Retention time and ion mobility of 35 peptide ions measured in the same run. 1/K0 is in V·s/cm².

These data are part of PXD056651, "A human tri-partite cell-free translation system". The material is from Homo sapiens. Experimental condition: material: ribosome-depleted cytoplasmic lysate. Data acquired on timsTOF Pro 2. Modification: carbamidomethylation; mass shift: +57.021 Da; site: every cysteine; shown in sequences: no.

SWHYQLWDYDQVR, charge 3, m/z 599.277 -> 1/K0 0.831, RT 73.5 min
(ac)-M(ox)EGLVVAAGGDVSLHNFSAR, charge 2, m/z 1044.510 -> 1/K0 1.289, RT 83.9 min
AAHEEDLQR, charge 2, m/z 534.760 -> 1/K0 0.848, RT 9.5 min
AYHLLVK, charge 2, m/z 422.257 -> 1/K0 0.775, RT 31.9 min
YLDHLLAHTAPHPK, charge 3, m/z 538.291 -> 1/K0 0.820, RT 39.0 min
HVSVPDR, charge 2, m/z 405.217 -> 1/K0 0.815, RT 12.4 min
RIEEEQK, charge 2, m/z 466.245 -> 1/K0 0.803, RT 8.7 min
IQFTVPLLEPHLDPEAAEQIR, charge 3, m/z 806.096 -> 1/K0 0.911, RT 102.8 min
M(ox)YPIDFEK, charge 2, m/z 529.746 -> 1/K0 0.878, RT 55.0 min
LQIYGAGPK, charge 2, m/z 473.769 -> 1/K0 0.798, RT 40.9 min
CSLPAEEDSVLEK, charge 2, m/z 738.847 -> 1/K0 0.994, RT 51.9 min
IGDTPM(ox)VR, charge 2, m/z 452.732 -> 1/K0 0.768, RT 21.8 min
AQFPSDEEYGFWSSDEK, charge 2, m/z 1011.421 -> 1/K0 1.163, RT 75.2 min
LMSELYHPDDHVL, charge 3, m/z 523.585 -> 1/K0 0.850, RT 66.8 min
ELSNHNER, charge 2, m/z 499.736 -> 1/K0 0.813, RT 6.7 min
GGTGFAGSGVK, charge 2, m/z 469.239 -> 1/K0 0.802, RT 20.2 min
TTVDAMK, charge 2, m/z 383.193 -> 1/K0 0.700, RT 15.0 min
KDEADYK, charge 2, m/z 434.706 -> 1/K0 0.752, RT 8.3 min
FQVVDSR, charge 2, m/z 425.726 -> 1/K0 0.778, RT 29.3 min
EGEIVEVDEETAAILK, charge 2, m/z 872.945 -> 1/K0 1.091, RT 83.3 min
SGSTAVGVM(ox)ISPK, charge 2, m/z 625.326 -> 1/K0 0.955, RT 40.5 min
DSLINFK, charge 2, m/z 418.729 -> 1/K0 0.753, RT 58.9 min
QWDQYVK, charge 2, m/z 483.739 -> 1/K0 0.847, RT 38.9 min
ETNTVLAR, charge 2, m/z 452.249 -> 1/K0 0.795, RT 20.1 min
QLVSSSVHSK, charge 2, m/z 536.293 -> 1/K0 0.868, RT 12.6 min
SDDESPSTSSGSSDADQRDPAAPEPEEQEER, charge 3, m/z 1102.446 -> 1/K0 1.001, RT 28.0 min
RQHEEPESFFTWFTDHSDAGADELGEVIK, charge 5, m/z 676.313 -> 1/K0 0.929, RT 98.8 min
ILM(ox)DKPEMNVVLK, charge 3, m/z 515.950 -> 1/K0 0.822, RT 57.1 min
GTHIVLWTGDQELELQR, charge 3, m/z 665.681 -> 1/K0 0.870, RT 76.3 min
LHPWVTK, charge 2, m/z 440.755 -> 1/K0 0.814, RT 27.9 min
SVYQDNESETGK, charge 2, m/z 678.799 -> 1/K0 0.931, RT 14.2 min
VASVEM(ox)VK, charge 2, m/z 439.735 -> 1/K0 0.770, RT 17.9 min
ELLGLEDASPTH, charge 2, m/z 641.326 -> 1/K0 0.935, RT 64.8 min
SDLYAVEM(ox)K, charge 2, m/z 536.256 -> 1/K0 0.850, RT 33.5 min
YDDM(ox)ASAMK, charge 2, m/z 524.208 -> 1/K0 0.823, RT 16.1 min